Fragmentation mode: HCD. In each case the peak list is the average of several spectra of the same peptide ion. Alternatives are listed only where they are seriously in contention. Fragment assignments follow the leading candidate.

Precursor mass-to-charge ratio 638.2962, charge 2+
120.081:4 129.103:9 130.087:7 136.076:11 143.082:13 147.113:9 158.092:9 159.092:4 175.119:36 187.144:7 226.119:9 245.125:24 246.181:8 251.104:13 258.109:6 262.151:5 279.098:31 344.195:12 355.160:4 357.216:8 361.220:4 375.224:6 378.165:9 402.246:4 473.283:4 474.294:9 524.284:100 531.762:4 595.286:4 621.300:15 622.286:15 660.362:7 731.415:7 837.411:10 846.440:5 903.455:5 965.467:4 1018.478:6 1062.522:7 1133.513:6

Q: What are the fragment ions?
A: 147.113 [y1+] | 246.181 [y2+] | 375.224 [y3+] | 474.294 [y4+] | 660.362 [y5+] | 731.415 [y6+] | 846.440 [y7+] | 903.455 [y8+] | 1018.478 [y9+] | 1133.513 [y10+] | 143.082 [b2+] | 258.109 [b3+] | 129.103 [y1-H2O+] | 130.087 [y1-NH3+] | 357.216 [y3-H2O+] | 159.092 [imm W]

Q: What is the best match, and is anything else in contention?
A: AADN(deam)GDAWVEVK (confidence 0.99)

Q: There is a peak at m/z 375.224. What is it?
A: m/z 375.224: y3+, the last 3 residues (EVK), charge 1+.

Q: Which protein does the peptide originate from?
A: Chaperone protein DnaK (dnaK, P0A6Y8), residues 95 to 106.

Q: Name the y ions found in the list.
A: y1, y2, y3, y4, y5, y6, y7, y8, y9 and y10.

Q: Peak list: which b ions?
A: b2 and b3.